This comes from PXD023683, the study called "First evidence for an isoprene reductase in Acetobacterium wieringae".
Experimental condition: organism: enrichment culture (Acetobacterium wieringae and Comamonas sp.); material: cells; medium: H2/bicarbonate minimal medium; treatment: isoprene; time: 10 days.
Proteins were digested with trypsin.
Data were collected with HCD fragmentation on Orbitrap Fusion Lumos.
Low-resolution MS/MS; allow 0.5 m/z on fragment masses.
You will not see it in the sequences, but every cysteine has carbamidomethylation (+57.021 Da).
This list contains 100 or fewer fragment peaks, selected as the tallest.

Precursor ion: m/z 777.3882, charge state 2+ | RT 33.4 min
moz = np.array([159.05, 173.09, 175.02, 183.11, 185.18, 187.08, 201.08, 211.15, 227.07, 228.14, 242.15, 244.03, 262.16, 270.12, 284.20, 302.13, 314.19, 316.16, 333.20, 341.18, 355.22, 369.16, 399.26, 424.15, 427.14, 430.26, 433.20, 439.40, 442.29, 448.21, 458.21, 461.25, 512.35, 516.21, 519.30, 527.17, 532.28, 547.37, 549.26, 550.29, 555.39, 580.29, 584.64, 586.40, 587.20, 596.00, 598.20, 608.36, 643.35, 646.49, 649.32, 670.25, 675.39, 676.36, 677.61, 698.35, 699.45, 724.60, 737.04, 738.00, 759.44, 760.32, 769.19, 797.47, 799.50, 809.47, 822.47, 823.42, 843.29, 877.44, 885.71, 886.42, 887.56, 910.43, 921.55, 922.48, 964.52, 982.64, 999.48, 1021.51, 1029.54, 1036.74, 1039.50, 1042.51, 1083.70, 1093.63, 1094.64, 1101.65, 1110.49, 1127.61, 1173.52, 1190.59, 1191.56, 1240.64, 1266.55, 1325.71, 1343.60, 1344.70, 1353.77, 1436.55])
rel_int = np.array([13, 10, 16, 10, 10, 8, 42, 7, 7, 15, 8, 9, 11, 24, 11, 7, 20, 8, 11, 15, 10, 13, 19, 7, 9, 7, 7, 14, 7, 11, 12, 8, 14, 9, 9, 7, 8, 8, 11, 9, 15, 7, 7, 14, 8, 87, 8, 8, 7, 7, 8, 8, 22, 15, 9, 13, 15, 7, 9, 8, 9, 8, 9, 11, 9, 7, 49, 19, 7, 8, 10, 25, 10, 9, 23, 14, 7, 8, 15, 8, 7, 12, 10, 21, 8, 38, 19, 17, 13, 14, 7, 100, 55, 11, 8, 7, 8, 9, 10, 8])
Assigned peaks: 333.20 y3 +GEK | 448.21 y4 +N[+0.9840] | 549.26 y5 +T | 799.50 y7 +SY | 886.42 y8 +S | 999.48 y9 +L | 1127.61 y10 +Q | 1240.64 y11 +I | 1353.77 y12 +I | 201.08 b2 +AE | 314.19 b3 +I | 427.14 b4 +I | 555.39 b5 +Q | 316.16 y3-NH3 | 430.26 y4-H2O | 532.28 y5-NH3 | 1110.49 y10-NH3 | 183.11 b2-H2O | 173.09 a2 | 399.26 a4 | 887.56 y8 isotope
Possible sequences:
- AEIIQLSSYTN[+0.9840]GEK | 0.98
Modifications: deamidation on N11 | Theoretical neutral mass: 1552.7621 Da | Mass error: -0.1 ppm | Neutral mass: 1552.762 Da | Order not shown by the fragments: A1-E2, S8-Y9, G12-K14